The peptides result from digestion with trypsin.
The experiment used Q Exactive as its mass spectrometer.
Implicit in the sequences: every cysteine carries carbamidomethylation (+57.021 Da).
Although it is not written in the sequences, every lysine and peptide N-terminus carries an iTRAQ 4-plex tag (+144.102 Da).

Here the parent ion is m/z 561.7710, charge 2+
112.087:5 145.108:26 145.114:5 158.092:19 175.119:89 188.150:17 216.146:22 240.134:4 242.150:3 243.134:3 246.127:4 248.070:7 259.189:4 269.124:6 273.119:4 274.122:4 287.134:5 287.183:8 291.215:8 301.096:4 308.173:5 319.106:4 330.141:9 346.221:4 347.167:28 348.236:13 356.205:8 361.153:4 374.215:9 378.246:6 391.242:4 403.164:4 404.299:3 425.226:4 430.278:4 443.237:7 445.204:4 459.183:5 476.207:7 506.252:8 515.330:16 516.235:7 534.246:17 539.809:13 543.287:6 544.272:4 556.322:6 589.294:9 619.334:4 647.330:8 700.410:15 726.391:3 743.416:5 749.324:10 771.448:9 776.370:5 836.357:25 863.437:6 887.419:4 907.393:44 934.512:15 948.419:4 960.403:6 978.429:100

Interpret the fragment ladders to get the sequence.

For precursor m/z 561.7710 and charge 2+: neutral mass 1121.527 Da.

The y series goes from the C-terminus, and its starting value is water plus a proton (19.018):
y1 175.119: +156.101 = R
y3 347.167: +172.048 = possibly D + G
y4 476.207: +129.040 = E
y5 589.294: +113.087 = L/I
y6 749.324: +160.030 = C(+57.02)
y7 836.357: +87.033 = S
y8 907.393: +71.036 = A
Intact peptide (MH+) less the final y ion: 215.14 = A with the terminal +144.10

The b series is read from the N-terminus and starts from a proton (1.007):
b1 216.146: +215.139 = A with the terminal +144.10
b2 287.183: +71.037 = A
b3 374.215: +87.032 = S
b4 534.246: +160.031 = C(+57.02)
b5 647.330: +113.084 = L/I
b6 776.370: +129.040 = E
b8 948.419: +172.049 = possibly D + G
From the last b ion to the whole peptide (MH+ - H2O): 156.11 = R

So far the sequence reads AASCLE[172.049]R, with masses in place of the unread parts. I and L are not distinguished.

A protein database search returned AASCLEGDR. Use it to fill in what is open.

The gap of 172.049 is GD, calculated 172.048.
The peptide's calculated mass is 1121.526 Da.

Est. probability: 99%
Peak identities: 112.09 (R-NH3 immonium), 145.11 (cleaved tag), 158.09 (y1-NH3), 175.12 (y1), 188.15 (a1), 216.15 (b1), 243.13 (int(LE)), 246.13 (int(CL-CO)), 248.07 (int(SC)), 259.19 (a2), 273.12 (y2-NH3), 274.12 (int(CL)), 287.18 (b2), 301.10 (int(ASC-H2O)), 319.11 (int(ASC)), 330.14 (y3-NH3), 346.22 (a3), 347.17 (y3), 356.21 (b3-H2O), 361.15 (int(SCL)), 374.22 (b3), 403.16 (int(CLE)), 459.18 (y4-NH3), 476.21 (y4), 506.25 (a4), 516.24 (b4-H2O), 534.25 (b4), 589.29 (y5), 619.33 (a5), 647.33 (b5), 749.32 (y6), 776.37 (b6), 836.36 (y7), 907.39 (y8), 948.42 (b8)